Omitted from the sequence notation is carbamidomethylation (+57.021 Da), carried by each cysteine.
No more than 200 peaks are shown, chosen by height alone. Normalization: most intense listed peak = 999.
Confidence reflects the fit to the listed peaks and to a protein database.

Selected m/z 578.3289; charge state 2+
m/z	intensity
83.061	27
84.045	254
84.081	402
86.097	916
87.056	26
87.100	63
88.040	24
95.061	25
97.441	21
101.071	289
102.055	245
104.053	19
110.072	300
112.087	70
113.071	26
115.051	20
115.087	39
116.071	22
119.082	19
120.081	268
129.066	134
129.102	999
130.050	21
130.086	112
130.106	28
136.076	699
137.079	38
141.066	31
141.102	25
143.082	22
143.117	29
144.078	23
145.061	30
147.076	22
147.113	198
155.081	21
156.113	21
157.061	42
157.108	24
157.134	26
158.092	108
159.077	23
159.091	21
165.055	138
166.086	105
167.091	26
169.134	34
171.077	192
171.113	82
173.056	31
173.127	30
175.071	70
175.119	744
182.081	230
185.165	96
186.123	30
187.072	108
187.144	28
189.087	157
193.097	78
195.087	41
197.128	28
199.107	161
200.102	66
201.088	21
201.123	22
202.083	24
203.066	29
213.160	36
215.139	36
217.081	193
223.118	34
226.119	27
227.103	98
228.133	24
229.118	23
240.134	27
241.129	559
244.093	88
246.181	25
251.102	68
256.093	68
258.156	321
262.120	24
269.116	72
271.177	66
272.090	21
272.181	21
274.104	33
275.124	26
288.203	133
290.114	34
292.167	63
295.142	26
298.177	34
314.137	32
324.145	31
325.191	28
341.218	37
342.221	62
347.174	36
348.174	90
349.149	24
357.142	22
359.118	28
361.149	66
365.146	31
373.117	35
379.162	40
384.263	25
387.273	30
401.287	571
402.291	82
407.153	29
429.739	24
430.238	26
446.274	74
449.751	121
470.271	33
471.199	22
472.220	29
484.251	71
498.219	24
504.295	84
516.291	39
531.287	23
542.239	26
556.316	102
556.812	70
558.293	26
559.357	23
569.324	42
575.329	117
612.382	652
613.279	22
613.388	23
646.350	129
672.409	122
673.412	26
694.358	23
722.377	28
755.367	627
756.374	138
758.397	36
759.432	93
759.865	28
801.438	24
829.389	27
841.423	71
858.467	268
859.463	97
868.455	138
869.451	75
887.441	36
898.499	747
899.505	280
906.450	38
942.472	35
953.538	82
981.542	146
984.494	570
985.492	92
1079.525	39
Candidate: TRPEVGDLLR
Confidence: confident, 99%
Lower-ranked matches: none close
Modified residues: none | Molecular formula: C49H86N16O16 | Calculated monoisotopic mass: 1154.6408 Da | Cleavages seen: 7 of 9 | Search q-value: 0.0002 | Taxon: Mus musculus | Order not shown by the fragments: T1-R2, G6-D7
Labelled peaks: 84.045 imm E-H2O, 86.097 imm L/I, 87.100 imm L/I isotope, 88.040 imm D, 102.055 imm E, 112.087 imm R-NH3, 157.108 y1-H2O, 158.092 y1-NH3, 175.119 y1, 241.129 b2-NH3, 258.156 b2, 271.177 y2-NH3, 272.181 y2-NH3 isotope, 288.203 y2, 292.167 b5 2+, 384.263 y3-NH3, 401.287 y3, 402.291 y3 isotope, 449.751 y8 2+, 484.251 b4, 498.219 internal-PEVGD, 556.316 y5-NH3, 569.324 prec-H2O 2+, 672.409 y6, 673.412 y6 isotope, 755.367 b7, 756.374 b7 isotope, 801.438 y7, 868.455 b8, 869.451 b8 isotope, 898.499 y8, 899.505 y8 isotope, 953.538 a9, 981.542 b9

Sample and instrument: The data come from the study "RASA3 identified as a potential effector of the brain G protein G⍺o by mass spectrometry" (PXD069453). The analysed material came from Mus musculus. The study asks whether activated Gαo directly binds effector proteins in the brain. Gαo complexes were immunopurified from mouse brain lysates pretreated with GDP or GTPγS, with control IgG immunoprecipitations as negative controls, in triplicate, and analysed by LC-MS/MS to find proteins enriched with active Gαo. Experimental condition: material: whole brain lysate immunoprecipitate; treatment: anti-Gαo IP, GTPγS; dose: 100 µM nucleotide; extract: gel plug in-gel tryptic digest. The protein sample was treated with trypsin for digestion. Note that the instrument was Q Exactive Plus.